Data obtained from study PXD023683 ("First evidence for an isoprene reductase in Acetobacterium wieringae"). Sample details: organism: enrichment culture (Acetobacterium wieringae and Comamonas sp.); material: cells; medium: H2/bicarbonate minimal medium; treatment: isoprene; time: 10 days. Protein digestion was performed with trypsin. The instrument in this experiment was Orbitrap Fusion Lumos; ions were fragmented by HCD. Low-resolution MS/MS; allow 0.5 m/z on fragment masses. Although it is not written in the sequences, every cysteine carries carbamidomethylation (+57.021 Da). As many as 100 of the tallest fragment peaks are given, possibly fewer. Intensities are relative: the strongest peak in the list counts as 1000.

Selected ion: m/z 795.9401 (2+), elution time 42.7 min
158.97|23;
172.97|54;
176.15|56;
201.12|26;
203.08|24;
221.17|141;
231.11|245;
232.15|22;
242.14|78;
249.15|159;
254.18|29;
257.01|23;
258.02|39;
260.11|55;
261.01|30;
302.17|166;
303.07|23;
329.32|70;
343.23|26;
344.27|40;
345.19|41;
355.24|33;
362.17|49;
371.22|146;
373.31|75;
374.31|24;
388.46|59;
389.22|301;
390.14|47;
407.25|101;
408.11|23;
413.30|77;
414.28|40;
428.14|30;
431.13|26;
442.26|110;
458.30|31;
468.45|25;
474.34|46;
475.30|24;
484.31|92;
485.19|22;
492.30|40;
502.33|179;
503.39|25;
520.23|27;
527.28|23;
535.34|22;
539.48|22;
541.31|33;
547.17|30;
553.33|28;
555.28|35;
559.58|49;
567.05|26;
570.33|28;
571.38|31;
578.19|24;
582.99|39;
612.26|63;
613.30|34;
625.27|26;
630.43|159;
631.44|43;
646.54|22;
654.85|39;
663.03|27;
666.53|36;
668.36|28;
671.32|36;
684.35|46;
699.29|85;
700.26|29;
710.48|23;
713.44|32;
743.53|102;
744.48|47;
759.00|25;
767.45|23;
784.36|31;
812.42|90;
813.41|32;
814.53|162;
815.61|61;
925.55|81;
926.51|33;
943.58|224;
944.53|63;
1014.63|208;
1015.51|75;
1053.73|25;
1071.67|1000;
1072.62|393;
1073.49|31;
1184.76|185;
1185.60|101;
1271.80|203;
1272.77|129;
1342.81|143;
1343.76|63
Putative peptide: FTASIGAEAIQELLK
Confidence: 0.99
Chemical formula: C72H119N17O23
Theoretical neutral mass: 1589.8665 Da
Bonds covered: 10 of 14
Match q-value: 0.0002
Precursor neutral mass: 1589.866 Da
Residues the ladder does not order: F1-T2, Q11-E12, L13-K15
Matched peaks: 221.17 a2, 231.11 b2-H2O, 249.15 b2, 302.17 b3-H2O, 373.31 y3, 374.31 y3 iso1, 389.22 b4-H2O, 390.14 b4-H2O iso1, 407.25 b4, 408.11 b4 iso1, 484.31 y4-H2O, 485.19 y4-H2O iso1, 492.30 a5, 502.33 y4 or b5-H2O, 520.23 b5, 630.43 y5, 631.44 y5 iso1, 743.53 y6, 744.48 y6 iso1, 814.53 y7, 815.61 y7 iso1, 925.55 y8-H2O, 943.58 y8, 944.53 y8 iso1, 1014.63 y9, 1015.51 y9 iso1, 1053.73 y10-H2O, 1071.67 y10, 1072.62 y10 iso1, 1184.76 y11, 1185.60 y11 iso1, 1271.80 y12, 1272.77 y12 iso1, 1342.81 y13, 1343.76 y13 iso1